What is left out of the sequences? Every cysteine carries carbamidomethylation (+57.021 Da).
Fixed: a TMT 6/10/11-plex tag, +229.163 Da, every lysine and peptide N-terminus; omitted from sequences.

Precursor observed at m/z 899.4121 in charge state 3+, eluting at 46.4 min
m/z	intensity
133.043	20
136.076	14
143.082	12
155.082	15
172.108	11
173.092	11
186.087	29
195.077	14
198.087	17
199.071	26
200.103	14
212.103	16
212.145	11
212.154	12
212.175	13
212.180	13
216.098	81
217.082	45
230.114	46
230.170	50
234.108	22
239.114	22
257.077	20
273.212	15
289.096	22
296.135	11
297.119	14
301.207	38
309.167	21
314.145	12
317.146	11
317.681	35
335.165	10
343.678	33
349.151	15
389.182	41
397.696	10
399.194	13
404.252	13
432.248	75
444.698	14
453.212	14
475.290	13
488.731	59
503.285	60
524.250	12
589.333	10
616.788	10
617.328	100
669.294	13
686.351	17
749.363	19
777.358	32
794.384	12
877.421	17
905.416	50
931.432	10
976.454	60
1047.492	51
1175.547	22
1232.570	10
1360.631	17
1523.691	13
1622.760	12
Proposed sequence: AMANCQAAQGQYVHTGSSGAAATQS
How sure: fairly confident
Modified residues: only the fixed ones; Molecular formula: C106[13C]4H175N34[15N]O40S2; Monoisotopic mass: 2695.2282 Da; Bonds covered: 14 of 24; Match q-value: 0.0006; Organism: Mus musculus; Measured neutral mass: 2695.214 Da; Specificity: one end was not made by the enzyme; Order not shown by the fragments: H14-T23, Q24-S25
Peak annotations:
133.043	20	immonium C(cam)
136.076	14	immonium Y
143.082	12	int. AA
155.082	15	int. AT-H2O
172.108	11	int. QA-CO
173.092	11	int. AT
186.087	29	int. AN
195.077	14	n/a
198.087	17	n/a
199.071	26	n/a
200.103	14	int. QA
212.103	16	int. TQ-H2O
212.145	11	n/a
212.154	12	n/a
212.175	13	n/a
212.180	13	n/a
216.098	81	y2-H2O
217.082	45	y2-NH3
230.114	46	int. TQ
230.170	50	whole tag
234.108	22	y2
239.114	22	int. HT
257.077	20	n/a
273.212	15	a1
289.096	22	int. CQ
296.135	11	int. HTG
297.119	14	n/a
301.207	38	b1
309.167	21	n/a
314.145	12	int. QGQ
317.146	11	y3-H2O
317.681	35	n/a
335.165	10	n/a
343.678	33	n/a
349.151	15	int. GQY
389.182	41	n/a
397.696	10	n/a
399.194	13	n/a
404.252	13	a2
432.248	75	b2
444.698	14	n/a
453.212	14	n/a
475.290	13	a3
488.731	59	n/a
503.285	60	b3
524.250	12	n/a
589.333	10	a4
616.788	10	n/a
617.328	100	b4
669.294	13	n/a
686.351	17	n/a
749.363	19	a5
777.358	32	b5
794.384	12	n/a
877.421	17	a6
905.416	50	b6
931.432	10	n/a
976.454	60	b7
1047.492	51	b8
1175.547	22	b9
1232.570	10	b10
1360.631	17	b11
1523.691	13	b12
1622.760	12	b13

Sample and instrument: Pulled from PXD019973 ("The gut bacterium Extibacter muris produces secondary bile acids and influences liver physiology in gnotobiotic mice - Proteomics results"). Organism of origin: Mus musculus. The digesting enzyme was trypsin. The mass spectrometer used for acquisition was Q Exactive HF.